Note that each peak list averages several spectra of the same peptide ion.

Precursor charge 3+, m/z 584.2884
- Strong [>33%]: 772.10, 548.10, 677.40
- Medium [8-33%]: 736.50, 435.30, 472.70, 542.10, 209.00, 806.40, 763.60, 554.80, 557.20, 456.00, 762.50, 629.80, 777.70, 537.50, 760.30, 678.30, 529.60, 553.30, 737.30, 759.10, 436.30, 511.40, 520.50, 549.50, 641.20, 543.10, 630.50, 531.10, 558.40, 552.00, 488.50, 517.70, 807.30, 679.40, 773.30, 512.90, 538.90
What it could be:
- AHANVLSDHELEYPR 99%
Elemental formula: C76H115N23O25
Calculated monoisotopic mass: 1749.8434 Da
Residues the ladder does not order: A1-H2, N4-V5, L6-H9, L11-E12, Y13-R15
Peak labels: y3 = 435.30 | y5 = 677.40 | y6 = 806.40 | y10 2+ = 629.80 | y12 2+ = 736.50 | y13 2+ = 772.10 | b2 = 209.00 | y5 13C = 678.30 | y6 13C = 807.30

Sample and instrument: The sample comes from Schizosaccharomyces pombe. Peptides were fragmented with CID. Fragment m/z values are accurate only to about 0.5.